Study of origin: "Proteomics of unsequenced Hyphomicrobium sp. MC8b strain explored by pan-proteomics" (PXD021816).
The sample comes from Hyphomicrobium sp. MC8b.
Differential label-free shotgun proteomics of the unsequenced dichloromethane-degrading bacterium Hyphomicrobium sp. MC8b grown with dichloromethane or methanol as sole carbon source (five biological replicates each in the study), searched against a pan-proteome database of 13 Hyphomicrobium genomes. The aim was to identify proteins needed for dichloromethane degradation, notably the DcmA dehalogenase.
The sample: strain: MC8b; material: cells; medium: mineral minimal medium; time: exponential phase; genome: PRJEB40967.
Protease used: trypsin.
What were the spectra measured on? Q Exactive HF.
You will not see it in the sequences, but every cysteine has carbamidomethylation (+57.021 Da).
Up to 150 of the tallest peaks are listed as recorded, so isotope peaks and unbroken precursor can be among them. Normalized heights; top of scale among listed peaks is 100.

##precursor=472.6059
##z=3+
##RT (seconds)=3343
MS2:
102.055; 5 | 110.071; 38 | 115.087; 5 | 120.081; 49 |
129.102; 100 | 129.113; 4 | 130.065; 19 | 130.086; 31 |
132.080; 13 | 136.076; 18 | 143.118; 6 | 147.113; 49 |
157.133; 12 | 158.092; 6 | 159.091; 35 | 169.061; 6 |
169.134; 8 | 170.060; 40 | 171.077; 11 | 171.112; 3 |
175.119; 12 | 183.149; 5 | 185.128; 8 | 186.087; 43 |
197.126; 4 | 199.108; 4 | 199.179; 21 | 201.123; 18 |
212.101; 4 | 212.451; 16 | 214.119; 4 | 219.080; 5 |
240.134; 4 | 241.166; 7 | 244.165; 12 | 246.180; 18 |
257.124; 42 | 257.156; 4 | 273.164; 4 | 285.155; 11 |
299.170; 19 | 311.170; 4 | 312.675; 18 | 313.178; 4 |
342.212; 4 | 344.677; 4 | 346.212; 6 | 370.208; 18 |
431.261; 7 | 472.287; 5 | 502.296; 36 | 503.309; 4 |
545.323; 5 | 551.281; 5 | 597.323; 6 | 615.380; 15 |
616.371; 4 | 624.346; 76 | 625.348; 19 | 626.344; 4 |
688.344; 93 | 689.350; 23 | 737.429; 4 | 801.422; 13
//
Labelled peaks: 147.113 is y1+; 246.180 is y2+; 431.261 is y4+; 502.296 is y5+; 615.380 is y6+; 688.344 is b6+; 344.677 is b6++; 801.422 is b7+; 129.102 is y1-H2O+; 130.086 is y1-NH3+; 197.126 is b2-CH4SO+; 624.346 is b6-CH4SO+; 737.429 is b7-CH4SO+; 257.124 is internal ANA; 285.155 is internal NAV; 299.170 is internal LAN; 370.208 is internal LANA; 129.113 is immonium R; 625.348 is b6-CH4SO+ isotope; 689.350 is b6+ isotope
Potential peptides:
- M(ox)LRGVDILANAVK	almost certain, 99%
Calculated mass: 1414.7966 Da | Cleavages seen: 6 of 12 | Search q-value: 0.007 | Observed mass: 1414.796 Da | Stretches of unproven order: M1-D6, N10-A11